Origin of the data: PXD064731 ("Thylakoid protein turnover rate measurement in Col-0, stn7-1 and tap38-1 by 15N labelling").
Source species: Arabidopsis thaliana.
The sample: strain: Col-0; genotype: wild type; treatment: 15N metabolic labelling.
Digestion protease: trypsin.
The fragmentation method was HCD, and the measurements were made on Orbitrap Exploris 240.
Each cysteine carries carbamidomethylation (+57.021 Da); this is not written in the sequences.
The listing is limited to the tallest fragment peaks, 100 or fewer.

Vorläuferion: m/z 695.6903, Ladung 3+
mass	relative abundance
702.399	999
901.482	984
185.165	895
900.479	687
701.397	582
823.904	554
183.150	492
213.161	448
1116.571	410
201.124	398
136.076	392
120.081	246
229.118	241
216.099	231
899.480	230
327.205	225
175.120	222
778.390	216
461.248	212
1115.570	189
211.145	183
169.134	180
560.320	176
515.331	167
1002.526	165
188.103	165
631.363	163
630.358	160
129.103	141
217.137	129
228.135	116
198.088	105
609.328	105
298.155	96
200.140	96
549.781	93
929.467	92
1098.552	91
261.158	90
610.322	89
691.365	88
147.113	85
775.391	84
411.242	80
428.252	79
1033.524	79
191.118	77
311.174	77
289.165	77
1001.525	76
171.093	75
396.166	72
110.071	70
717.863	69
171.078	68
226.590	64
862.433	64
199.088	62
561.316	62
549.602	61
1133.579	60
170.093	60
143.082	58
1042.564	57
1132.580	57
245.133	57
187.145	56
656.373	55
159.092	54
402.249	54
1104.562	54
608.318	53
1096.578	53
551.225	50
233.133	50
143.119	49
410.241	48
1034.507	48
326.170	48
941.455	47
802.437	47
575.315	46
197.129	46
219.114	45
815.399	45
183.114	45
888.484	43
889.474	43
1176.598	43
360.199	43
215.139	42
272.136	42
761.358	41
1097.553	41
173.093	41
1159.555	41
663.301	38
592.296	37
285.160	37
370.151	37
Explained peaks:
m/z 110.071: imm. H
m/z 120.081: imm. F
m/z 129.103: y1-H2O
m/z 147.113: y1
m/z 201.124: a2
m/z 229.118: b2
m/z 261.158: y2
m/z 326.170: b3
m/z 575.315: y5
m/z 608.318: y10-H2O 2+
m/z 717.863: y13 2+
m/z 802.437: y7
m/z 815.399: y15-NH3 2+
m/z 823.904: y15 2+
m/z 1096.578: y9
Match: VEPLPDGSGHFFNLSVQNK
Est. probability: 90%
Modifications: none
Calculated monoisotopic mass: 2084.0327 Da
Mass error: +7.8 ppm
Share of listed intensity explained: 15%
Backbone bonds with an ion: 9 of 18
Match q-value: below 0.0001
Neutral mass: 2084.049 Da
Stretches of unproven order: V1-E2, P5-D6, G7-H10, N13-L14, S15-Q17